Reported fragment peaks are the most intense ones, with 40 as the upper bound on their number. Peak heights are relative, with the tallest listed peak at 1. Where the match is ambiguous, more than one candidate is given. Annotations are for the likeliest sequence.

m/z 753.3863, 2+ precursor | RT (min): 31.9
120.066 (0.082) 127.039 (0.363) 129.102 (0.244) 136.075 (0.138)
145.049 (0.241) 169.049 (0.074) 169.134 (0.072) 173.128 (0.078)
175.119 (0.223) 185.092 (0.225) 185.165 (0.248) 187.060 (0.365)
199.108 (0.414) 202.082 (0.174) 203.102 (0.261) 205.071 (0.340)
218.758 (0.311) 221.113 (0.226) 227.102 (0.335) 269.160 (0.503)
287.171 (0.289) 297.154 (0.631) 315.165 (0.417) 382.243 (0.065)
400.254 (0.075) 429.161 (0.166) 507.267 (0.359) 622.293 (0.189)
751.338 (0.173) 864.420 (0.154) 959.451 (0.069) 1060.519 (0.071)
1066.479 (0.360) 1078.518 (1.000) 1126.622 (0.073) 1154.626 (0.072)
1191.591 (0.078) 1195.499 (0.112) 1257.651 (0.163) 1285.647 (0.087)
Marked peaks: y1+ (120.066), y2+ (221.113), y10+ (1078.518), y11+ (1191.591), b3+ (202.082), b4+ (315.165), b12+ (1154.626), b13+ (1285.647), y2-H2O+ (203.102), y10-H2O+ (1060.519), b4-H2O+ (297.154), a4+ (287.171), a12+ (1126.622), a13+ (1257.651)
Proposed peptides:
1. GGSIIPVRSESAMTT - 0.80
2. something unlisted - 0.20
Neutral mass: 1504.758 Da

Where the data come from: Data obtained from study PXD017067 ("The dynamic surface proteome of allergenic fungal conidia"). The protease used was trypsin. Note that the data were acquired on Q Exactive with HCD fragmentation.